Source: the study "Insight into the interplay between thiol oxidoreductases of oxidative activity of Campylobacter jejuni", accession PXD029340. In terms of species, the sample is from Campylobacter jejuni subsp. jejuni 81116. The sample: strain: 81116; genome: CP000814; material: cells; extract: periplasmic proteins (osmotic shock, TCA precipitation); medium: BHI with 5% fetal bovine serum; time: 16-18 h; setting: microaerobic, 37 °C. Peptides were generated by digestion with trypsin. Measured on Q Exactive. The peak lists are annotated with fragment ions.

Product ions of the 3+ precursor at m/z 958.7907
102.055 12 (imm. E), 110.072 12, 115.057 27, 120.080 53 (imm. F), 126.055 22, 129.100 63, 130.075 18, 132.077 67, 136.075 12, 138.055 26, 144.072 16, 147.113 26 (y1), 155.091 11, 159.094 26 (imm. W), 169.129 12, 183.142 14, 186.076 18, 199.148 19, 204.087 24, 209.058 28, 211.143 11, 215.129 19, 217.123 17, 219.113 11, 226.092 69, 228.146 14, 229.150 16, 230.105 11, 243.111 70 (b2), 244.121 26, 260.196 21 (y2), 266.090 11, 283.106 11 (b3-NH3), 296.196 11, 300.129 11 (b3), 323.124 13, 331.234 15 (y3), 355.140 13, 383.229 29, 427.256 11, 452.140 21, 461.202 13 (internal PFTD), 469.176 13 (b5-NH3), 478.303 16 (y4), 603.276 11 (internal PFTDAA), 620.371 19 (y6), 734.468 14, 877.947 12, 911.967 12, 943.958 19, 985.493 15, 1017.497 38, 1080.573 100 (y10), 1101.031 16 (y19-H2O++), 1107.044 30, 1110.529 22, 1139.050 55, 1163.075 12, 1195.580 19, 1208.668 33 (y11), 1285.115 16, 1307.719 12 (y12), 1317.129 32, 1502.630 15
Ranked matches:
#1 NQGGELGWFDQSTM[Oxidation]VKPFTDAAFALK 90%
Modified residues: oxidation on M14 | Calculated mass: 2873.3694 Da | Mass error: -6.7 ppm | Protein: Putative peptidyl-prolyl cis-trans isomerase Cbf2 (cbf2, Q0PAS1) | Order not fixed by the main ion series: N1-Q2, G4-M14, P17-D20